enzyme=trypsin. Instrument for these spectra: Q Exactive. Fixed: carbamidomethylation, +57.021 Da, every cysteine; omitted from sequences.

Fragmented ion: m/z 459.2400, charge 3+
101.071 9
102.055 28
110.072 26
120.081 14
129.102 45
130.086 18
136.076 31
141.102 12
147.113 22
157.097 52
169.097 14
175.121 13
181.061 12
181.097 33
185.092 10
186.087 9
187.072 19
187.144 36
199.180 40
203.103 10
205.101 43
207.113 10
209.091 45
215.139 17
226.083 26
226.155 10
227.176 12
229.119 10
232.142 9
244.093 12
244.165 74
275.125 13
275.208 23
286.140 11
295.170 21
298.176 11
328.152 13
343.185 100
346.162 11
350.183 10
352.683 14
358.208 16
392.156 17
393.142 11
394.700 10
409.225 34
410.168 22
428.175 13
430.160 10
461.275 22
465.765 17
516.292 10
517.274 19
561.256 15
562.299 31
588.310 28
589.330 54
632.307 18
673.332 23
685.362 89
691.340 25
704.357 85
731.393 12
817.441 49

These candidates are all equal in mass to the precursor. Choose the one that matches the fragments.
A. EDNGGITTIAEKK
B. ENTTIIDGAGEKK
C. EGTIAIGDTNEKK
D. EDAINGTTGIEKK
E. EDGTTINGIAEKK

Answer B: ENTTIIDGAGEKK.

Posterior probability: 99%
Ion assignments: 102.055 a1 | 129.102 y1-H2O | 130.086 y1-NH3 | 147.113 y1 | 186.087 int GAG | 226.083 b2-H2O | 244.093 b2 | 275.208 y2 | 286.140 int IDG | 295.170 y6++ | 352.683 y7++ | 409.225 y8++ | 428.175 b4-H2O | 461.275 y4 | 465.765 y9++ | 516.292 y10++ | 589.330 y6 | 704.357 y7 | 817.441 y8